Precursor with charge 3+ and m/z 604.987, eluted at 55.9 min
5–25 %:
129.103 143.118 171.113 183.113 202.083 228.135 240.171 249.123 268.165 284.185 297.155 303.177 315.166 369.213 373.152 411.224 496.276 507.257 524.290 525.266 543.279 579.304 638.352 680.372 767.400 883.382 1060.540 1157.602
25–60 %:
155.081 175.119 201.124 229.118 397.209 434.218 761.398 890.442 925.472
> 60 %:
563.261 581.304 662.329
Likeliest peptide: EVLNSIPGLEVVEMQR
Conf.: 0.99
Mods: none
Chemical formula: C78H133N21O26S
Calculated mass: 1811.9451 Da
Intensity explained: 74%
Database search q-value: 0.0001
From protein: Iron-sulfur cluster binding protein (MXAN_0286, Q1DFK7)
Position in protein: 591-606
Species: Myxococcus xanthus
Neutral mass: 1811.939 Da
Residues the ladder does not order: E1-V2, L3-S5, G8-L9
Peak annotations: 143.118 = int(GL-CO), 155.081 = int(PG), 171.113 = int(GL), 175.119 = y1, 201.124 = a2, 202.083 = int(NS), 228.135 = int(LN), 229.118 = b2, 268.165 = int(IPG), 297.155 = int(LNS-H2O), 303.177 = y2, 315.166 = int(LNS), 397.209 = int(PGLE), 434.218 = y3, 496.276 = int(PGLEV), 525.266 = b5-H2O, 543.279 = b5, 563.261 = y4, 579.304 = y10++, 638.352 = b6-H2O, 662.329 = y5, 761.398 = y6, 890.442 = y7, 1060.540 = y9, 1157.602 = y10

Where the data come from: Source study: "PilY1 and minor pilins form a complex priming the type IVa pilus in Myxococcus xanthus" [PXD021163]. organism=Myxococcus xanthus DK 1622. Enzyme: trypsin. Recorded on Q Exactive.